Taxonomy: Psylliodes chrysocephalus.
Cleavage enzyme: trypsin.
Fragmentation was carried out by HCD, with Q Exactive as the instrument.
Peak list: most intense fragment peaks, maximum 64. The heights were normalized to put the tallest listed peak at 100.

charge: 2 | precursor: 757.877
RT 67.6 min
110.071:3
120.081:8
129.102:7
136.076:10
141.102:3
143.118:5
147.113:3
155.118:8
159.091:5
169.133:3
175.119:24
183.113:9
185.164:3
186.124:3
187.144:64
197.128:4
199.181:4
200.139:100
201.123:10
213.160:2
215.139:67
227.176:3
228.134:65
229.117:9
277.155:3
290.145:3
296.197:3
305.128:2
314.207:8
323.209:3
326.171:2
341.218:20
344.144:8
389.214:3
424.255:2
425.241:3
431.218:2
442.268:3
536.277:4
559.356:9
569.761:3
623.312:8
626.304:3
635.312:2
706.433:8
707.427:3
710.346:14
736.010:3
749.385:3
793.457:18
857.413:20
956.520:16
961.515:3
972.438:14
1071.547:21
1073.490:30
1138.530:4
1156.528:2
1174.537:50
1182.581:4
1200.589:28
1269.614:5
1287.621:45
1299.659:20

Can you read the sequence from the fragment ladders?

With m/z 757.877 and charge 2+, the precursor has a neutral mass of 1513.739 Da.

The y series goes from the C-terminus, and its starting value is water plus a proton (19.018):
y1 175.119: +156.101 = R
y2 290.145: +115.026 = D
y3 389.214: +99.069 = V
y4 536.277: +147.063 = F
y5 623.312: +87.035 = S
y6 710.346: +87.034 = S
y7 857.413: +147.067 = F
y8 972.438: +115.025 = D
y9 1073.490: +101.052 = T
y10 1174.537: +101.047 = T
y11 1287.621: +113.084 = L/I
What remains between the final y ion and the whole peptide (MH+)? 227.13 = tentatively A + R, or L/I + N, or Q + V, order unknown

Take a proton (1.007) as the start and read the b series from the N-terminus:
b2 228.134: +227.127 = tentatively A + R, or L/I + N, or Q + V, order unknown
b3 341.218: +113.084 = L/I
b4 442.268: +101.050 = T

Combined: (227.127 Da)LTTDFSSFVDR. These steps give only the mass of each gap. Mass does not tell L from I, so L stands for either.

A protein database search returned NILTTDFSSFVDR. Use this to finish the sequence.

227.127 Da is NI, whose residues add up to 227.127.
Its calculated mass is 1513.741 Da, and the precursor gives 1513.739.

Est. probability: 0.99
Fragment matches: 175.119 y1 | 290.145 y2 | 389.214 y3 | 536.277 y4 | 623.312 y5 | 710.346 y6 | 857.413 y7 | 972.438 y8 | 1073.490 y9 | 1174.537 y10 | 1287.621 y11 | 228.134 b2 | 341.218 b3 | 442.268 b4 | 1156.528 y10-H2O | 1269.614 y11-H2O | 635.312 y11-H2O++ | 323.209 b3-H2O | 424.255 b4-H2O | 425.241 b4-NH3 | 200.139 a2 | 199.181 int(IL-CO) | 227.176 int(IL) | 120.081 immonium F
Apparently also in the isolation window: TLVEDYSFGTLLR [z=2] - 215.139 b2 | 314.207 b3 | 559.356 y5 | 793.457 y7 | 956.520 y8 | 1071.547 y9 | 1200.589 y10 | 1299.659 y11